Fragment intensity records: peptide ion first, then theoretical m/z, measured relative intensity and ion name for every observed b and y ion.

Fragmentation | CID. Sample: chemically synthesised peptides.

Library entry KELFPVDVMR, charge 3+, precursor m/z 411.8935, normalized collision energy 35
175.119 (5%) [y1+]  186.118 (1%) [b3++]  203.118 (2%) [y3++]
258.145 (1%) [b2+]  259.652 (1%) [b4++]  260.631 (9%) [y4++]
306.159 (11%) [y2+]  308.179 (79%) [b5++]  310.165 (1%) [y5++]
357.713 (55%) [b6++]  358.692 (23%) [y6++]  371.229 (8%) [b3+]
405.228 (20%) [y3+]  415.226 (1%) [b7++]  432.226 (4%) [y7++]
464.761 (18%) [b8++]  488.768 (2%) [y8++]  518.297 (35%) [b4+]
520.255 (100%) [y4+]  530.281 (5%) [b9++]  553.289 (6%) [y9++]
615.350 (12%) [b5+]  619.323 (6%) [y5+]  714.419 (6%) [b6+]
716.376 (2%) [y6+]  829.445 (3%) [b7+]  863.444 (1%) [y7+]
928.514 (1%) [b8+]

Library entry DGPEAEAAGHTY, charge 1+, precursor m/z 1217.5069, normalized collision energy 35
399.151 (1%) [b4+]  420.188 (3%) [y3+]  470.188 (1%) [b5+]
477.209 (6%) [y4+]  548.246 (9%) [y5+]  599.231 (1%) [b6+]
619.283 (11%) [y6+]  670.268 (2%) [b7+]  741.305 (7%) [b8+]
748.326 (5%) [y7+]  798.326 (8%) [b9+]  819.363 (10%) [y8+]
935.385 (66%) [b10+]  948.406 (1%) [y9+]  1036.433 (67%) [b11+]
1045.458 (9%) [y10+]  1102.480 (100%) [y11+]

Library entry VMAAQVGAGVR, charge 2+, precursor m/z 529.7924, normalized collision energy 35
175.119 (10%) [y1+]  231.116 (21%) [b2+]  274.187 (6%) [y2+]
302.153 (15%) [b3+]  331.209 (15%) [y3+]  343.701 (2%) [y7++]
373.190 (12%) [b4+]  379.219 (1%) [y8++]  402.246 (13%) [y4+]
414.738 (13%) [y9++]  459.267 (73%) [y5+]  480.258 (14%) [y10++]
501.249 (19%) [b5+]  558.336 (38%) [y6+]  600.317 (35%) [b6+]
657.339 (7%) [b7+]  686.394 (37%) [y7+]  728.376 (10%) [b8+]
757.432 (28%) [y8+]  785.397 (4%) [b9+]  828.469 (100%) [y9+]
884.466 (16%) [b10+]  959.509 (2%) [y10+]

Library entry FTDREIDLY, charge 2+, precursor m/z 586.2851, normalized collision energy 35
182.081 (26%) [y1+]  249.123 (4%) [b2+]  295.165 (19%) [y2+]
325.151 (1%) [b5++]  364.150 (1%) [b3+]  381.693 (1%) [b6++]
410.192 (9%) [y3+]  439.206 (10%) [b7++]  495.748 (90%) [b8++]
520.251 (8%) [b4+]  523.276 (2%) [y4+]  649.294 (5%) [b5+]
652.319 (1%) [y5+]  762.378 (42%) [b6+]  808.420 (2%) [y6+]
877.405 (57%) [b7+]  923.447 (10%) [y7+]  990.489 (100%) [b8+]
1024.495 (1%) [y8+]

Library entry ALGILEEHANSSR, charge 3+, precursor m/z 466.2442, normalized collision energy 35
175.095 (1%) [y3++]  175.119 (1%) [y1+]  185.128 (5%) [b2+]
232.117 (1%) [y4++]  242.150 (2%) [b3+]  262.151 (1%) [y2+]
336.165 (1%) [y6++]  349.183 (1%) [y3+]  355.234 (4%) [b4+]
400.686 (1%) [y7++]  432.235 (1%) [b8++]  463.226 (1%) [y4+]
521.749 (28%) [y9++]  524.775 (1%) [b10++]  534.263 (1%) [y5+]
578.291 (4%) [y10++]  597.361 (1%) [b6+]  606.802 (100%) [y11++]
611.807 (1%) [b12++]  663.344 (1%) [y12++]  671.322 (1%) [y6+]
726.403 (1%) [b7+]  800.365 (1%) [y7+]  863.462 (1%) [b8+]
929.407 (1%) [y8+]

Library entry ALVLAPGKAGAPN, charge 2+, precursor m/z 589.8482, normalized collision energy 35
185.128 (3%) [b2+]  230.114 (14%) [y2+]  279.156 (1%) [y6++]
284.197 (9%) [b3+]  301.151 (2%) [y3+]  307.666 (1%) [y7++]
356.193 (4%) [y8++]  358.172 (2%) [y4+]  391.711 (1%) [y9++]
397.281 (13%) [b4+]  411.266 (1%) [b9++]  429.209 (2%) [y5+]
439.777 (2%) [b10++]  448.253 (3%) [y10++]  468.318 (80%) [b5+]
475.295 (3%) [b11++]  497.788 (11%) [y11++]  523.821 (10%) [b12++]
554.330 (4%) [y12++]  557.304 (7%) [y6+]  565.371 (3%) [b6+]
614.326 (2%) [y7+]  622.392 (1%) [b7+]  711.378 (100%) [y8+]
750.487 (2%) [b8+]  782.416 (18%) [y9+]  821.524 (2%) [b9+]
878.546 (3%) [b10+]  895.500 (9%) [y10+]  949.583 (28%) [b11+]
994.568 (1%) [y11+]  1046.636 (1%) [b12+]

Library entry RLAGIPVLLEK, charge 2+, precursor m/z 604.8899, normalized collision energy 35
256.171 (1%) [b5++]  270.192 (1%) [b2+]  276.155 (17%) [y2+]
301.200 (1%) [y5++]  304.698 (10%) [b6++]  341.230 (2%) [b3+]
349.726 (1%) [y6++]  354.232 (6%) [b7++]  389.239 (25%) [y3+]
398.251 (5%) [b4+]  406.268 (1%) [y7++]  410.774 (18%) [b8++]
467.316 (6%) [b9++]  470.297 (1%) [y9++]  502.324 (23%) [y4+]
511.335 (66%) [b5+]  526.839 (1%) [y10++]  531.837 (3%) [b10++]
608.388 (1%) [b6+]  698.445 (31%) [y6+]  707.456 (72%) [b7+]
811.529 (2%) [y7+]  820.540 (100%) [b8+]  868.550 (2%) [y8+]
933.624 (77%) [b9+]  939.587 (3%) [y9+]  1052.671 (8%) [y10+]
1062.667 (65%) [b10+]

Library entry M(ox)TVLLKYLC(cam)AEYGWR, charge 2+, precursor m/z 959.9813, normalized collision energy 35
348.159 (8%) [b3+]  361.198 (1%) [y2+]  418.220 (7%) [y3+]
433.246 (1%) [b7++]  461.243 (8%) [b4+]  471.200 (1%) [y7++]
569.804 (1%) [b9++]  574.327 (5%) [b5+]  581.283 (25%) [y4+]
605.322 (1%) [b10++]  609.274 (1%) [y9++]  669.843 (1%) [b11++]
673.322 (6%) [y10++]  702.422 (2%) [b6+]  710.326 (10%) [y5+]
729.864 (4%) [y11++]  751.375 (1%) [b12++]  781.363 (16%) [y6+]
786.406 (8%) [y12++]  835.940 (9%) [y13++]  865.485 (12%) [b7+]
886.464 (6%) [y14++]  941.393 (43%) [y7+]  978.569 (6%) [b8+]
1054.477 (44%) [y8+]  1138.600 (4%) [b9+]  1209.637 (2%) [b10+]
1217.541 (100%) [y9+]  1338.680 (9%) [b11+]  1345.636 (45%) [y10+]
1458.720 (20%) [y11+]  1501.743 (3%) [b12+]  1558.764 (1%) [b13+]
1571.804 (10%) [y12+]  1670.872 (1%) [y13+]  1744.844 (2%) [b14+]
1771.920 (1%) [y14+]

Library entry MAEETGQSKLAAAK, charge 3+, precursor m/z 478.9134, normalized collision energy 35
145.097 (1%) [y3++]  147.113 (2%) [y1+]  203.085 (62%) [b2+]
218.150 (2%) [y2+]  237.158 (1%) [y5++]  289.187 (3%) [y3+]
301.205 (1%) [y6++]  332.127 (22%) [b3+]  344.721 (5%) [y7++]
360.224 (6%) [y4+]  408.751 (3%) [y8++]  437.261 (43%) [y9++]
461.170 (22%) [b4+]  473.308 (6%) [y5+]  481.716 (1%) [b9++]
487.785 (50%) [y10++]  538.258 (2%) [b10++]  552.306 (100%) [y11++]
562.218 (4%) [b5+]  573.777 (2%) [b11++]  601.403 (4%) [y6+]
619.239 (4%) [b6+]  644.814 (7%) [b13++]  688.435 (5%) [y7+]
747.298 (1%) [b7+]  816.494 (1%) [y8+]  834.330 (1%) [b8+]
873.515 (2%) [y9+]  962.425 (1%) [b9+]  974.563 (1%) [y10+]
1103.605 (1%) [y11+]  1146.546 (1%) [b11+]